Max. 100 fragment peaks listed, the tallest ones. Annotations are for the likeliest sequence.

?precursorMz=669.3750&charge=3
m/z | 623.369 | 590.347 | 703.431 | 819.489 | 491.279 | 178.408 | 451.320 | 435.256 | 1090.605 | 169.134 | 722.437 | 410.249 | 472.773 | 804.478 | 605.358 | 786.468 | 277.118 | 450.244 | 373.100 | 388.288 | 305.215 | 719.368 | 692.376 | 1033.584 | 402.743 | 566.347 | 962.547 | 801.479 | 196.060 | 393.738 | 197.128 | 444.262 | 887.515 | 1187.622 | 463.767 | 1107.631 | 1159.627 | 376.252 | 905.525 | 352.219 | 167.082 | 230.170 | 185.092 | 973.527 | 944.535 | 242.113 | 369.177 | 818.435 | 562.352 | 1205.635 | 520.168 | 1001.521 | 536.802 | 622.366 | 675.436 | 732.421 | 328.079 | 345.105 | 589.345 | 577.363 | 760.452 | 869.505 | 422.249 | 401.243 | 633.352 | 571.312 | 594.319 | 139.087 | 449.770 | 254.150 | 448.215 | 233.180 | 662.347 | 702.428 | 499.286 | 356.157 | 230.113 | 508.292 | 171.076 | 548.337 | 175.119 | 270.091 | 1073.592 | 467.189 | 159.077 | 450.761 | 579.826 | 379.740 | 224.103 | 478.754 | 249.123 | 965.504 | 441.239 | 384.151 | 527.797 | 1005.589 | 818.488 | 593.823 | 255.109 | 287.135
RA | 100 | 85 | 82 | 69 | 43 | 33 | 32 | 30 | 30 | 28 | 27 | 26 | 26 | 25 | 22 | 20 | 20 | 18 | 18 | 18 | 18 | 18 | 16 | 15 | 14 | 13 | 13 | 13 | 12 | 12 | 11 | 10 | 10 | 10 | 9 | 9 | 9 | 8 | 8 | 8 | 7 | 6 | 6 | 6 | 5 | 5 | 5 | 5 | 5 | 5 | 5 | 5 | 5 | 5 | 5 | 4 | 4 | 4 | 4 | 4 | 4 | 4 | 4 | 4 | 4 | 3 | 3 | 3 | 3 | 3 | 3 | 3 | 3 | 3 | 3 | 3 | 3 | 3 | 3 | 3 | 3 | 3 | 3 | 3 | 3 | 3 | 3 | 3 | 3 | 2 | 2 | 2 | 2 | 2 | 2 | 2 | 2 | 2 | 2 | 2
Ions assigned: int TG at 159.08; int PV-CO at 169.13; int PV at 197.13; int TGA at 230.11; int PVG at 254.15; int TGAG at 287.14; intact tag at 305.22; int PVGD at 369.18; b1 at 376.25; y5-H2O^2 at 401.24; y5^2 at 410.25; y6-NH3^2 at 450.24; y1 at 451.32; y7-NH3^2 at 478.75; b2 at 491.28; y2-H2O at 548.34; a3 at 562.35; y2 at 566.35; b3 at 590.35; y3-H2O at 605.36; y3 at 623.37; a4 at 675.44; b4 at 703.43; y4 at 722.44; b5-H2O at 786.47; y5-H2O at 801.48; b5 at 804.48; y5 at 819.49; b6-H2O at 887.52; b6 at 905.53; b7-H2O at 944.54; b7 at 962.55; y7 at 973.53; a8 at 1005.59; b8 at 1033.58; b9 at 1090.61; a10 at 1159.63; b10 at 1187.62
Best hit: (tmtpro)-ADVLTTGAGN(-nh3)PVGDK(tmtpro)
Confidence: favoured, 75%

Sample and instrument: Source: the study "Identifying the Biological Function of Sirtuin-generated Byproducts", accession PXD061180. Organism: Homo sapiens. The sample: strain: HCT116; material: cell lysate; extract: soluble fraction after 48-58 °C heat gradient; multiplexed treatments: water control, O-acetyl-ADP-ribose, ADP-ribose, nicotinamide, NAD, AMP (1 mM each). Peptides were produced with trypsin as the protease. For these measurements the instrument was Orbitrap Fusion Lumos and fragmentation was done by HCD.